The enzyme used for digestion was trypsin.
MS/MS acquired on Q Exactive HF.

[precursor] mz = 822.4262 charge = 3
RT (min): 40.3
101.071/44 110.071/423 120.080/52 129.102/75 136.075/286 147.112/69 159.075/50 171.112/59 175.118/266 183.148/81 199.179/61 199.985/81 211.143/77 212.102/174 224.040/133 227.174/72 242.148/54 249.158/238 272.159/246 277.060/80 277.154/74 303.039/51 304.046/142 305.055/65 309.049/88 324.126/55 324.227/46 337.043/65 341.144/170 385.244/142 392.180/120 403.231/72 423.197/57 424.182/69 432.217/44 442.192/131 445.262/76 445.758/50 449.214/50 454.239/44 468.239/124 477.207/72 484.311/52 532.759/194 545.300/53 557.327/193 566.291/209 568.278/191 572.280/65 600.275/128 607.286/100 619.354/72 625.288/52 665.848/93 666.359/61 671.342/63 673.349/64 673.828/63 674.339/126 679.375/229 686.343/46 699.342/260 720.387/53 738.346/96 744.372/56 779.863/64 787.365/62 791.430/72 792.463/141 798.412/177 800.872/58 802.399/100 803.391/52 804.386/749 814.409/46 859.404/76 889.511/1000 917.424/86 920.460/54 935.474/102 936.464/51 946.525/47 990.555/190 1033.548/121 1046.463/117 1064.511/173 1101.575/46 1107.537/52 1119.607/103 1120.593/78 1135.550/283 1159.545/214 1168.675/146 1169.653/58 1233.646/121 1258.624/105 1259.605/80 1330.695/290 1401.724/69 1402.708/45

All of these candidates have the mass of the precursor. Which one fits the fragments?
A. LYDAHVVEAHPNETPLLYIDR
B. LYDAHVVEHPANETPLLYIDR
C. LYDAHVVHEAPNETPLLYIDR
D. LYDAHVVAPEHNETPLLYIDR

Option C, LYDAHVVHEAPNETPLLYIDR. The counts of b and y ions that match are 21 for A, 20 for B, 26 for C and 17 for D.

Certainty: probable
Annotated peaks: imm. H = 110.071 | imm. Y = 136.075 | y1 = 175.118 | internal-PL-CO = 183.148 | internal-LL-CO = 199.179 | internal-PL = 211.143 | internal-PN = 212.102 | internal-LL = 227.174 | a2 = 249.158 | b2 = 277.154 | internal-DAH = 324.126 | internal-PLL = 324.227 | internal-PNE = 341.144 | b3 = 392.180 | y3 = 403.231 | internal-DAHV = 423.197 | internal-PNET = 442.192 | y7++ = 445.262 | b8++ = 468.239 | b9++ = 532.759 | y4 = 566.291 | b10++ = 568.278 | a5 = 572.280 | b5 = 600.275 | y11++ = 665.848 | b12++ = 673.828 | y5 = 679.375 | b6 = 699.342 | b13++ = 738.346 | b14-H2O++ = 779.863 | y6 = 792.463 | b7 = 798.412 | y7 = 889.511 | b8 = 935.474 | y8 = 990.555 | b9 = 1064.511 | y9 = 1119.607 | b10 = 1135.550 | y10 = 1233.646 | y11 = 1330.695 | y12 = 1401.724